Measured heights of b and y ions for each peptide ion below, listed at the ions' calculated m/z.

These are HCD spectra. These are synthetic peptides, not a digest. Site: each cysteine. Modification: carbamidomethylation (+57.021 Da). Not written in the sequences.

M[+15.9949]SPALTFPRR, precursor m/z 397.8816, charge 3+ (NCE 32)
175.119|55 <y1>
214.640|4 <y3^2>
235.075|12 <b2>
288.174|6 <y4^2>
332.127|10 <b3>
338.698|19 <y5^2>
395.240|52 <y6^2>
428.273|16 <y3>
430.759|92 <y7^2>
479.285|100 <y8^2>
522.801|16 <y9^2>
575.341|8 <y4>
676.389|15 <y5>
789.473|6 <y6>
860.510|6 <y7>

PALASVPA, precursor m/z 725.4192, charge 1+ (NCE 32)
169.097|48 <b2>
187.108|27 <y2>
282.181|100 <b3>
286.176|8 <y3>
353.218|97 <b4>
440.250|53 <b5>
539.319|15 <b6>

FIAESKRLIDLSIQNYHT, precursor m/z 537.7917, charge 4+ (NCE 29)
120.066|13 <y1>
129.066|4 <y2^2>
257.124|48 <y2>
261.160|61 <b2>
267.619|2 <y4^2>
331.648|13 <y5^2>
332.197|17 <b3>
388.190|11 <y6^2>
391.892|4 <b10^3>
420.188|19 <y3>
429.587|2 <b11^3>
458.598|7 <b12^3>
461.239|9 <b4>
473.279|4 <b8^2>
529.821|7 <b9^2>
534.231|78 <y4>
587.335|31 <b10^2>
630.002|13 <y16^3>
631.347|24 <b16^3>
643.877|24 <b11^2>
662.289|85 <y5>
667.697|4 <y17^3>
687.393|100 <b12^2>
743.935|11 <b13^2>
775.373|19 <y6>
862.405|4 <y7>
945.552|4 <b8>
1173.663|2 <b10>

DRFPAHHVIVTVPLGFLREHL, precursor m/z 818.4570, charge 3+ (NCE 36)
269.161|3 <y2>
272.135|4 <b2>
362.680|5 <b6^2>
419.204|2 <b3>
431.209|100 <b7^2>
436.243|1 <y7^2>
480.744|93 <b8^2>
492.785|1 <y8^2>
537.286|42 <b9^2>
541.311|10 <y9^2>
554.305|2 <y4>
586.820|14 <b10^2>
637.344|4 <b11^2>
667.389|3 <y5>
686.878|2 <b12^2>
724.353|53 <b6>
814.457|3 <y6>
861.411|6 <b7>
871.478|10 <y7>
950.533|3 <b17^2>
960.480|2 <b8>
969.557|3 <y17^2>
984.562|4 <y8>
1081.615|48 <y9>
1180.684|4 <y10>
1281.731|6 <y11>
1380.800|3 <y12>
1493.884|1 <y13>

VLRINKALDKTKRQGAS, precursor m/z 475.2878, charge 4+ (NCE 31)
106.050|6 <y1>
213.160|7 <b2>
374.209|3 <y7^2>
392.223|2 <y11^3>
398.264|4 <b7^2>
438.257|13 <y8^2>
495.770|5 <y9^2>
512.319|8 <b9^2>
518.268|2 <y5>
552.312|14 <y10^2>
562.664|100 <y15^3>
574.688|1 <b15^3>
576.367|1 <b10^2>
587.831|12 <y11^2>
598.367|6 <b16^3>
646.363|3 <y6>
724.483|1 <b6>
747.411|4 <y7>

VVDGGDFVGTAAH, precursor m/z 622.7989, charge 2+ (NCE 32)
156.077|49 <y1>
199.144|66 <b2>
227.114|24 <y2>
298.151|24 <y3>
314.171|15 <b3>
399.199|15 <y4>
456.220|75 <y5>
543.241|5 <b6>
555.289|34 <y6>
690.309|5 <b7>
702.357|27 <y7>
817.384|9 <y8>
874.405|12 <y9>
931.427|35 <y10>
1046.454|100 <y11>
1145.522|9 <y12>